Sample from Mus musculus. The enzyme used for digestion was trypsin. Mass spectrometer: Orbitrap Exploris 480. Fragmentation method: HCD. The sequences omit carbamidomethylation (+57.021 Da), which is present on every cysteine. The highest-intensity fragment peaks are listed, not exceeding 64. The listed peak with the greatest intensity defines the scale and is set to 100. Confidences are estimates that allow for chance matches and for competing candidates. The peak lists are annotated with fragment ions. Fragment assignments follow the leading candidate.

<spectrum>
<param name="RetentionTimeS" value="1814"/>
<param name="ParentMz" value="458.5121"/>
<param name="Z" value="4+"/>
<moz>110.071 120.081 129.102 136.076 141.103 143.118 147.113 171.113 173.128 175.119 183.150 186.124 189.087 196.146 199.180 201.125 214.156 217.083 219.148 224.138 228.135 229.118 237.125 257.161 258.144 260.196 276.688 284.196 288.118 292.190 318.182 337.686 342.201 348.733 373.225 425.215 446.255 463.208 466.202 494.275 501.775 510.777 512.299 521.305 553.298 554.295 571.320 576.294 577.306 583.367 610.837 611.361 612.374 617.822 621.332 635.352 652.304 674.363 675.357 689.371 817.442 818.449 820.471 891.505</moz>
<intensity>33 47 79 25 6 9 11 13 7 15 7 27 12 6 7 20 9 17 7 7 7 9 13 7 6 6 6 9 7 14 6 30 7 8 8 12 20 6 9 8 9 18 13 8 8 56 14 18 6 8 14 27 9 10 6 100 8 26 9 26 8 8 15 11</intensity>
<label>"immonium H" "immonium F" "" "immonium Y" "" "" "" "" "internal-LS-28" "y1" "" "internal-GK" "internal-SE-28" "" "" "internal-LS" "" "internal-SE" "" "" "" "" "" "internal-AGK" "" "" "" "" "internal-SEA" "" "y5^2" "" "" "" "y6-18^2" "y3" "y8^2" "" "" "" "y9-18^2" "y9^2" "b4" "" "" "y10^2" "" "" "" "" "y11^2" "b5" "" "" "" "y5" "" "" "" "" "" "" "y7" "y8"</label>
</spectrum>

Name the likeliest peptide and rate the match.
{"KHVFVLSEAGKPIYSR": "99%"}